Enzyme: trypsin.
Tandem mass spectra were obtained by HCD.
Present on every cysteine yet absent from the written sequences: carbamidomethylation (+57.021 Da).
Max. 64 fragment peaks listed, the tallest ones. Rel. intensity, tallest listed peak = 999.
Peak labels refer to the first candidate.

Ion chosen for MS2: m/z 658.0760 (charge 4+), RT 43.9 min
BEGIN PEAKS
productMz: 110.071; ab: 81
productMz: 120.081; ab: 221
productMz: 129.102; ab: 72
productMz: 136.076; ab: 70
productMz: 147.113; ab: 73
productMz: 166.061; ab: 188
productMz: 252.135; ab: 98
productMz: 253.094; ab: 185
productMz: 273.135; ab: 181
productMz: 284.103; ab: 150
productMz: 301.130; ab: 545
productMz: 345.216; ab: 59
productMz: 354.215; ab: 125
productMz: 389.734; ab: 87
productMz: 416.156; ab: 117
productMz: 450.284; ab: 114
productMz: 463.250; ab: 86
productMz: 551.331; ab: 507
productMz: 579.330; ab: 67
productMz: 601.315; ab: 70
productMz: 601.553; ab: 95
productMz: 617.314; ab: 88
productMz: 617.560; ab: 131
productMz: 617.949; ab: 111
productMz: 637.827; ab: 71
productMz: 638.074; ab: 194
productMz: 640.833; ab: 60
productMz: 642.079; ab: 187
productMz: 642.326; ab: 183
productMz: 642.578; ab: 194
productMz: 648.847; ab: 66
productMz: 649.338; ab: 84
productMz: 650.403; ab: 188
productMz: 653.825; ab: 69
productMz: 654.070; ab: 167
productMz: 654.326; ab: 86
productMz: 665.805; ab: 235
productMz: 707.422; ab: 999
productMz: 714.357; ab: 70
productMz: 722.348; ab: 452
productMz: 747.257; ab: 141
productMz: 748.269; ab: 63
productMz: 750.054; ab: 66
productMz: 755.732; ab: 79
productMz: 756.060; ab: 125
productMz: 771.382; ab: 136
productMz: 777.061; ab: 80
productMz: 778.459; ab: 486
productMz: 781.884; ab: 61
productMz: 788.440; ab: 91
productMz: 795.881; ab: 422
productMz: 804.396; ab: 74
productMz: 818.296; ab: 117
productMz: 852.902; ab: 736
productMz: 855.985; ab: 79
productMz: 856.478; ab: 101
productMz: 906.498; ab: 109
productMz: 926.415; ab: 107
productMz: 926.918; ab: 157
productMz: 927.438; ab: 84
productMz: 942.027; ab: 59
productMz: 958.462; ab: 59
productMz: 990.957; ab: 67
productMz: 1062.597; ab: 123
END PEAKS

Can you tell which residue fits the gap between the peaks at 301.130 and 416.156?
Taking the difference yields 115.026, in agreement with aspartate (D), residue mass 115.027.

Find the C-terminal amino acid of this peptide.
Lysine, written K.

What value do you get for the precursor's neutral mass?
Multiplying (m/z − 1.00728) by 4 gives a neutral mass of 2628.275 Da.

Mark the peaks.
110.07	imm. H
120.08	imm. F
129.10	y1-H2O
136.08	imm. Y
147.11	y1
253.09	internal-HD
273.14	a2
301.13	b2
354.22	y6++
389.73	y7++
416.16	b3
450.28	y3
463.25	y8++
551.33	y4
617.31	y22++++
617.56	y22++++ iso1
617.95	b16+++
642.08	precursor-CH4SO++++
642.33	precursor-CH4SO++++ iso1
642.58	precursor-CH4SO++++ iso2
650.40	y5
653.83	precursor-NH3++++
654.07	precursor-NH3++++ iso1
654.33	precursor-NH3++++ iso2
665.81	b12++
707.42	y6
722.35	b13++
747.26	b6
777.06	y21+++
778.46	y7
795.88	b14++
818.30	b7
852.90	b15++
855.99	y15++
906.50	y16++
926.42	b16++
926.92	b16++ iso1
942.03	y17++

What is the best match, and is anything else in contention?
- YHDSDEATAARLLFNM(+15.99)AGVTFRK [99%]